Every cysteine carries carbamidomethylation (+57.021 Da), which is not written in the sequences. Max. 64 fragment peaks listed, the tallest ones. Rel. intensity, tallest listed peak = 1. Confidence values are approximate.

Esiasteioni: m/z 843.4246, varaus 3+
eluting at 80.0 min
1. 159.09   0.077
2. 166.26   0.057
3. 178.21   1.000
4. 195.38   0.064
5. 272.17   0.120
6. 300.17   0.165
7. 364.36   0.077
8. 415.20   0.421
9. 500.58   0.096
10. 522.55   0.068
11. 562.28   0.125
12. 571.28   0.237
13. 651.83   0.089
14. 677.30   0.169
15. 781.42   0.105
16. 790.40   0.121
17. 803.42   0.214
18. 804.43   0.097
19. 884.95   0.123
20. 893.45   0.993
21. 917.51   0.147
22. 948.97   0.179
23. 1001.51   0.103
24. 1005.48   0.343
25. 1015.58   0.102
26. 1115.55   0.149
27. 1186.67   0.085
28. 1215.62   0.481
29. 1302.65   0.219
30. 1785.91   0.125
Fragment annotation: y4 (562.28); y5 +D (677.30); y6 +L (790.40); y8 +SQ (1005.48); y10 +PI (1215.62); y11 +S (1302.65); y11 2+ (651.83); y15 2+ (893.45); b2 +IW (300.17); b3 +D (415.20); y15-NH3 2+ (884.95); y16-NH3 2+ (948.97); a2 (272.17); internal PGSK[GG]S (571.28); immonium W (159.09)
Sequences that fit:
  IWDISQPGSK[GG]SPISQLDCLNR [good, 90%]
Formula: C108H174N32O36S
Calculated monoisotopic mass: 2527.2489 Da
Mass error: +1.2 ppm
Share of listed intensity explained: 61%
Backbone bonds with an ion: 9 of 20
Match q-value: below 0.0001
Taxon: Homo sapiens
Observed mass: 2527.252 Da

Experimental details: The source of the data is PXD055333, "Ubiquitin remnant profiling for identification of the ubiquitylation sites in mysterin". The specimen is from Homo sapiens. Recorded for this sample: strain: HEK293T; material: cells; genotype: mysterin RING finger mutant (H4014N) overexpression; extract: K-ε-GG ubiquitin remnant peptide enrichment. Proteins were digested with trypsin. The fragmentation method was HCD, and the measurements were made on Orbitrap Fusion Lumos.